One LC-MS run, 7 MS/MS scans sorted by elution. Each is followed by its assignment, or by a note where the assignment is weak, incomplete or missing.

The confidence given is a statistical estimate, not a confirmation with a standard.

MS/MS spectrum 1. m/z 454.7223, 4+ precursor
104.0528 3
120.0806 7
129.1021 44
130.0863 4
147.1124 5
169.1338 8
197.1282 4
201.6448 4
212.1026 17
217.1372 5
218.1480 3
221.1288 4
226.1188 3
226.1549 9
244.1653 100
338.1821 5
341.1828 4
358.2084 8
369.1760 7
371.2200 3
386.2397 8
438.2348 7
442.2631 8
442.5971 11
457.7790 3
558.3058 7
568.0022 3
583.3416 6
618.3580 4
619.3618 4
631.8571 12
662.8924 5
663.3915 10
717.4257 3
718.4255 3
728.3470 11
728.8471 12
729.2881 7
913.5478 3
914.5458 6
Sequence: TMKPEDSRTYQNFAK [60%]; or something unlisted [40%]
Labelled peaks:
m/z 129.1021: y1-H2O
m/z 728.8471: y12²⁺+i
m/z 728.3470: y12²⁺
m/z 120.0806: Imm-F
m/z 147.1124: y1
m/z 130.0863: y1-NH3
m/z 218.1480: y2
m/z 104.0528: Imm-M

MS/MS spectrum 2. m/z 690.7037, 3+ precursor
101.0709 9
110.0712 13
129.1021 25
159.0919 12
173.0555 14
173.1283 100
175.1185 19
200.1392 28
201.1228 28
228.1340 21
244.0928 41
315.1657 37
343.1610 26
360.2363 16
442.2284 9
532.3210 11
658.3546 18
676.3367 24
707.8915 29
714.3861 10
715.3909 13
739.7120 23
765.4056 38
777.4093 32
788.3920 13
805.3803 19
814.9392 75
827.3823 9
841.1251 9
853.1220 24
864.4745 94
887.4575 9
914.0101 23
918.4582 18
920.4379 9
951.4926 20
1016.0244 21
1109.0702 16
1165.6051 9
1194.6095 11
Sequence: DGAVVVDVGINRVEDASAKR [90%]
Labelled peaks:
m/z 864.4745: y16²⁺
m/z 814.9392: y15²⁺
m/z 244.0928: b3
m/z 765.4056: y14²⁺
m/z 707.8915: y13²⁺
m/z 200.1392: int AK
m/z 343.1610: b4
m/z 914.0101: y17²⁺
m/z 228.1340: int IN
m/z 175.1185: y1
m/z 658.3546: y12²⁺
m/z 173.0555: b2
m/z 532.3210: y5
m/z 442.2284: b5
Further peaks fit a co-eluting peptide: TVNILWEKQSNHLFKLEGSGDGKR/4 at m/z 689.87, with b2 201.1228, b3 315.1657, y3 360.2363, y7 676.3367, y8 805.3803, y9 918.4582

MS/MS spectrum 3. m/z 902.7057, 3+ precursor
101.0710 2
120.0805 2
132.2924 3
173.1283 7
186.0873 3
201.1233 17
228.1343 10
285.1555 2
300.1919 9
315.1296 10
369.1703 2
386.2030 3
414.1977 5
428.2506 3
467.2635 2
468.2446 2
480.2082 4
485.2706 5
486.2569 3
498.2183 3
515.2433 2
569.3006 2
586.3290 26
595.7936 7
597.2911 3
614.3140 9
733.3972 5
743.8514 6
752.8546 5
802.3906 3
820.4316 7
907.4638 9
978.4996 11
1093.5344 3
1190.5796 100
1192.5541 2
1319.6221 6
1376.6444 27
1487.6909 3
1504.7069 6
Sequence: FNEDCYCTIGQVGNTQHMNEMSGK [60%]; or something unlisted [40%]
Labelled peaks:
m/z 120.0805: Imm-F
m/z 101.0710: Imm-Q
Further peaks fit a co-eluting peptide: SLVQGEPDASSFPSGGLR/2 at m/z 902.45, with b2 201.1233, b3 300.1919, b4 428.2506, b5 485.2706, y6 586.3290, b6 614.3140, y7 733.3972, y8 820.4316, y9 907.4638, y10 978.4996, y11 1093.5344, y12 1190.5796, y13 1319.6221, y14 1376.6444, y15 1504.7069

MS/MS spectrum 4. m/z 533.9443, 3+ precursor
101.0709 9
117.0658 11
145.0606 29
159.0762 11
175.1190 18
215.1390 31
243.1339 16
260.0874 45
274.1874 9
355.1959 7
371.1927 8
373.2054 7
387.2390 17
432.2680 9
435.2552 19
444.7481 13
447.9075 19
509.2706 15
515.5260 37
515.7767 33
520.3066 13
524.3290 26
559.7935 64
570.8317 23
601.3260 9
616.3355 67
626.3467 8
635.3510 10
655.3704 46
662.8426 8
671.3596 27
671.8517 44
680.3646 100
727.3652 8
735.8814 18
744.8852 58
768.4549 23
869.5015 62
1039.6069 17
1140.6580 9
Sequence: SGDAETGITIMHIVR [99%]
Labelled peaks:
m/z 869.5015: y7
m/z 655.3704: y5
m/z 260.0874: b3
m/z 145.0606: b2
m/z 524.3290: y4
m/z 768.4549: y6
m/z 570.8317: y10²⁺
m/z 435.2552: y7²⁺
m/z 175.1190: y1
m/z 1039.6069: y9
m/z 520.3066: y9²⁺
m/z 117.0658: a2
m/z 635.3510: y11²⁺
m/z 1140.6580: y10
m/z 274.1874: y2
m/z 626.3467: y11-H2O²⁺
m/z 373.2054: int TGIT

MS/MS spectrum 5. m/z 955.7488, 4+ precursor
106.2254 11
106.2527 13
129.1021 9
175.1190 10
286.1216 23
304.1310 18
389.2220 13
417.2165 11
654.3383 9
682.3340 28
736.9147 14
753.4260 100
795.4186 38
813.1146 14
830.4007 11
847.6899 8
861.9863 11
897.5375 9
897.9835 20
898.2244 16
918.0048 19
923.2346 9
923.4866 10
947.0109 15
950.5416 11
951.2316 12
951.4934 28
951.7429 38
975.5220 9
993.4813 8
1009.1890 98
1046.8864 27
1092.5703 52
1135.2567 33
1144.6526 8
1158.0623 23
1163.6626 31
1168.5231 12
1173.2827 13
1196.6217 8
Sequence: MTAIQHIPERTPFNYADLTDYREGQITSLALVR [90%]
Labelled peaks:
m/z 753.4260: y13²⁺
m/z 1009.1890: y26³⁺
m/z 1092.5703: y19²⁺
m/z 951.7429: precursor-NH3⁴⁺+i
m/z 795.4186: b7
m/z 1135.2567: y29³⁺
m/z 682.3340: b6
m/z 951.4934: precursor-NH3⁴⁺
m/z 1046.8864: y27³⁺
m/z 1158.0623: b20²⁺
m/z 286.1216: b3-H2O
m/z 918.0048: y16²⁺
m/z 304.1310: b3
m/z 389.2220: a4
m/z 951.2316: precursor-H2O⁴⁺
m/z 417.2165: b4
m/z 175.1190: y1
m/z 654.3383: a6
m/z 975.5220: y17²⁺
m/z 1196.6217: y31³⁺
m/z 993.4813: b17²⁺

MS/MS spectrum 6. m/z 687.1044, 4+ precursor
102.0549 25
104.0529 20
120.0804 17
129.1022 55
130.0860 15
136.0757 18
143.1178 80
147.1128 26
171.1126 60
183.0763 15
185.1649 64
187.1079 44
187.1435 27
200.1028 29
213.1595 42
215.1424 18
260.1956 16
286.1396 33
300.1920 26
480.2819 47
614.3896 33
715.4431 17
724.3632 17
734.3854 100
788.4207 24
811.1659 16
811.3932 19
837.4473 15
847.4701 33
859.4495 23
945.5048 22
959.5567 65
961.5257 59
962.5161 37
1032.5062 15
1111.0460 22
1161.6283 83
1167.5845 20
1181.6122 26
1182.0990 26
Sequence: VADVDDELAEKVLMEEPFTPKELK [90%]
Labelled peaks:
m/z 143.1178: a2
m/z 959.5567: y8
m/z 171.1126: b2
m/z 129.1022: y1-H2O
m/z 480.2819: y8²⁺
m/z 286.1396: b3
m/z 614.3896: y5
m/z 147.1128: y1
m/z 102.0549: Imm-E
m/z 104.0529: Imm-M
m/z 120.0804: Imm-F
m/z 260.1956: y2
m/z 130.0860: y1-NH3
Further peaks fit a co-eluting peptide: IVSLNIGSMLAGAK/2 at m/z 687.40, with b2 213.1595, b3 300.1920, y8 734.3854, y9 847.4701, y12 1161.6283

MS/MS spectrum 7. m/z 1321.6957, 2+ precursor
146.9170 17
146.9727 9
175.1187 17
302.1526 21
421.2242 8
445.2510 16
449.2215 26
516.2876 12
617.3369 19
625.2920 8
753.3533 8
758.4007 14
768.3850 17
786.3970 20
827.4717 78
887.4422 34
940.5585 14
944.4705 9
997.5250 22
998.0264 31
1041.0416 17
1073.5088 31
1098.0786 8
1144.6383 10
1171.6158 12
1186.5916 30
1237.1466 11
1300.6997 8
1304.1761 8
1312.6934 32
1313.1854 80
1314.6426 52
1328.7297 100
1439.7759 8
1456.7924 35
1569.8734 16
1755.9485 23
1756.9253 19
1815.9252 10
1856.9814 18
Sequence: GIMFISHTGEIQPSGFLPITAGNVR [99%]
Labelled peaks:
m/z 1328.7297: y13
m/z 1313.1854: precursor-NH3²⁺
m/z 827.4717: y8
m/z 1314.6426: b12
m/z 1456.7924: y14
m/z 887.4422: b8
m/z 1312.6934: precursor-H2O²⁺
m/z 1073.5088: b10
m/z 998.0264: y19²⁺+i
m/z 1186.5916: b11
m/z 449.2215: b4
m/z 1755.9485: y17
m/z 997.5250: y19²⁺
m/z 302.1526: b3
m/z 786.3970: b7
m/z 617.3369: y6
m/z 1856.9814: y18
m/z 768.3850: b7-H2O
m/z 175.1187: y1
m/z 1041.0416: y20²⁺
m/z 1569.8734: y15
m/z 445.2510: y4
m/z 758.4007: a7
m/z 940.5585: y9
m/z 516.2876: y5
m/z 1144.6383: y11
m/z 944.4705: b9
m/z 1439.7759: y14-NH3
m/z 421.2242: a4

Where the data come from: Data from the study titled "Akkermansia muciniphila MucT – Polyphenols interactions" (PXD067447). The sample was taken from Akkermansia muciniphila ATCC BAA-835. Sample details: strain: MucT (ATCC BAA-835); material: cells; medium: basal medium; treatment: vehicle control; time: 21 h. Digestion enzyme: trypsin. Instrument: Orbitrap Exploris 480 (fragmentation by HCD).